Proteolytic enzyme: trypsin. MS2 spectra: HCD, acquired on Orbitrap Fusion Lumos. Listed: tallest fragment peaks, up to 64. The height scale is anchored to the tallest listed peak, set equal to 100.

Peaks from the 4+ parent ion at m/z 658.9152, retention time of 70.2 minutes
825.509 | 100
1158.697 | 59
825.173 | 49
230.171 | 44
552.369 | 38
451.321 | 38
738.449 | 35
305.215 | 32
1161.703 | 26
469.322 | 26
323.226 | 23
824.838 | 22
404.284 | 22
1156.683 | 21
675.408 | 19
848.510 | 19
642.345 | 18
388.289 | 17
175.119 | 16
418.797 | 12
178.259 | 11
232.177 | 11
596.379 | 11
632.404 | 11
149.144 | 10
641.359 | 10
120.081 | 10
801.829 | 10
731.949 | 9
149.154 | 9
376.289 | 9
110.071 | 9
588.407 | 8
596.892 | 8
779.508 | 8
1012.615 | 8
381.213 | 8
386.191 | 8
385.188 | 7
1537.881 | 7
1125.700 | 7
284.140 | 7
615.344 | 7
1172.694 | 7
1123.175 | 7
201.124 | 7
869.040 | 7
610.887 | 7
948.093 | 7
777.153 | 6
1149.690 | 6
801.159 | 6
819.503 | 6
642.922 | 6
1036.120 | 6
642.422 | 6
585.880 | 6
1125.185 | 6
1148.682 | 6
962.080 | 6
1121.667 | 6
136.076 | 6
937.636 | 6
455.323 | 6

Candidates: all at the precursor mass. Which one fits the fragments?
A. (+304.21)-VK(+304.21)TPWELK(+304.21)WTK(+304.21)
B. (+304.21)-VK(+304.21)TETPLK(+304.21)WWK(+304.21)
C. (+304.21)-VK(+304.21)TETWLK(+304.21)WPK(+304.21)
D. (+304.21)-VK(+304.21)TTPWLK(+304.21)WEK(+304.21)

A
Matches (b and y ions) = 14 for A, 6 for B, 6 for C and 6 for D.

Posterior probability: 99%
Assigned peaks: 305.215 (whole tag), 376.289 (a1), 385.188 (int(TPW)), 404.284 (b1), 418.797 (b2^2), 451.321 (y1), 469.322 (b3^2), 552.369 (y2), 585.880 (y4^2), 610.887 (b5^2), 632.404 (b8^3), 642.422 (y5^2), 642.922 (y5^2 13C), 675.408 (b6^2), 731.949 (b7^2), 738.449 (y3), 848.510 (y8^2), 937.636 (b3)